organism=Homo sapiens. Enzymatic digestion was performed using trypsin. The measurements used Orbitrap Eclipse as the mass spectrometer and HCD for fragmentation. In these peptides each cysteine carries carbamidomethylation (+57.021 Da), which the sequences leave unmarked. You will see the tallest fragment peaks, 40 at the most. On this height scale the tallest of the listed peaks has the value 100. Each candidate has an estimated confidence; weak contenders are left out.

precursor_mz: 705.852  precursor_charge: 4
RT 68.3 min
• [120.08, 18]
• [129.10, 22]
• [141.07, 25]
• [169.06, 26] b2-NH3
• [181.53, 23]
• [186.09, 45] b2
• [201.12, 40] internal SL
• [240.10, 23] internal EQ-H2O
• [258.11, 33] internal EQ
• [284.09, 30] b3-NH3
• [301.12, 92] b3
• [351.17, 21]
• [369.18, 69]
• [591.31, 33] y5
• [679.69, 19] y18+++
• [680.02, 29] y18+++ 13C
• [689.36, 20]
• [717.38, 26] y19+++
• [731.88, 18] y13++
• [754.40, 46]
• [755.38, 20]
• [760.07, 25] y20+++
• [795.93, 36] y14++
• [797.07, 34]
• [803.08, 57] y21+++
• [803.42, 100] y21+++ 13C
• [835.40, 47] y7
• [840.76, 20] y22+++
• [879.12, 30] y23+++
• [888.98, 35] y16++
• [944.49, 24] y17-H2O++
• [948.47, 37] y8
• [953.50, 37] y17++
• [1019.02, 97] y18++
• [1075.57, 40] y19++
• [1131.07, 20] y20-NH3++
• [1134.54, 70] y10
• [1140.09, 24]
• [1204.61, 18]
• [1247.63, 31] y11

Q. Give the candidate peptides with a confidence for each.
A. ANDLEQIMESVKSKIGELEDESLSR (confidence 99%)

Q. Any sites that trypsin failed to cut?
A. Cleavage did not occur after K12 and K14; the total is 2.

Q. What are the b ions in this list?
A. b2 and b3.

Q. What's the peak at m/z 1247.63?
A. m/z 1247.63 is y11: the last 11 residues (IGELEDESLSR), charge 1+.

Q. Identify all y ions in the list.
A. y5, y7, y8, y10, y11, y13, y14, y16, y17, y18, y19, y20, y21, y22 and y23.